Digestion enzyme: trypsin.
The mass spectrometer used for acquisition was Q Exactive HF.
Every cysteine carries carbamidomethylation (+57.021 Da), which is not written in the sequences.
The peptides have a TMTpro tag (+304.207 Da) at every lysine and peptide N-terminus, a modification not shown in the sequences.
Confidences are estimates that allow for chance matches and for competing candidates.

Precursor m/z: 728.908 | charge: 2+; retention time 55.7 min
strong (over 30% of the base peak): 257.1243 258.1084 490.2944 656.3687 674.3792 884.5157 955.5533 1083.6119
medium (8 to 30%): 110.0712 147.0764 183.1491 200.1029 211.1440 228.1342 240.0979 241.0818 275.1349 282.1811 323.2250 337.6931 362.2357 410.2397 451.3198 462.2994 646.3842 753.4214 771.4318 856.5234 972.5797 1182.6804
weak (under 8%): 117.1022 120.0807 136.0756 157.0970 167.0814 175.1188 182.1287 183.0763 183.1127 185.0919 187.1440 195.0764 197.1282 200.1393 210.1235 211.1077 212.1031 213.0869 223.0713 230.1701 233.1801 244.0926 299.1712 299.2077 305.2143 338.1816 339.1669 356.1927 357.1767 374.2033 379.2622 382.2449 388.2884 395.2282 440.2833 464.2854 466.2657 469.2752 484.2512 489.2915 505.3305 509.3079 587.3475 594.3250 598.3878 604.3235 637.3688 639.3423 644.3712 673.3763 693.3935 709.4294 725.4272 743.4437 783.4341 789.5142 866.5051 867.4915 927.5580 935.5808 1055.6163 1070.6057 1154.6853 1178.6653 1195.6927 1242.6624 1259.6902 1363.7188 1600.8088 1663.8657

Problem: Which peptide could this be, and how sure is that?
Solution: GQPSPLAQVQQ
Match probability: 99%

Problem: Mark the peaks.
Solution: b4 = 674.3792, b2 = 490.2944, b4-H2O = 656.3687, b6 = 884.5157, b7 = 955.5533, y2-H2O = 257.1243, b8 = 1083.6119, y2-NH3 = 258.1084, b5-H2O = 753.4214, y1 = 147.0764, a6 = 856.5234, internal PLAQ = 410.2397, a4 = 646.3842, internal QV = 228.1342, y2 = 275.1349, internal PL-CO = 183.1491, b9 = 1182.6804, internal PLA = 282.1811, internal PL = 211.1440, internal AQ = 200.1029, b5 = 771.4318, b1 = 362.2357, a2 = 462.2994, internal PSPLAQ = 594.3250, a7 = 927.5580, a8 = 1055.6163, intact tag = 305.2143, internal PSPLA = 466.2657, internal QV-CO = 200.1393, internal PS-H2O = 167.0814, y3 = 374.2033, b6-H2O = 866.5051, y3-NH3 = 357.1767, internal PLAQV = 509.3079, y3-H2O = 356.1927, b3 = 587.3475, internal PSPL = 395.2282, a9 = 1154.6853, internal AQV = 299.1712, y4-H2O = 484.2512, internal PS-CO = 157.0970, y7 = 783.4341, internal PS = 185.0919, b6-NH3 = 867.4915, internal PLAQVQ = 637.3688

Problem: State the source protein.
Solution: Stress-activated protein kinase JNK (Mapk8, A6KFU3), residues 350 to 360.

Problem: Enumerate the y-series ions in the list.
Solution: y1, y2, y3 and y7.

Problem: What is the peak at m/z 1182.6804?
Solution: At m/z 1182.6804: b9, corresponding to the first 9 residues (GQPSPLAQV), charge 1+.

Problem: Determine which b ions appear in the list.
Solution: b1, b2, b3, b4, b5, b6, b7, b8 and b9.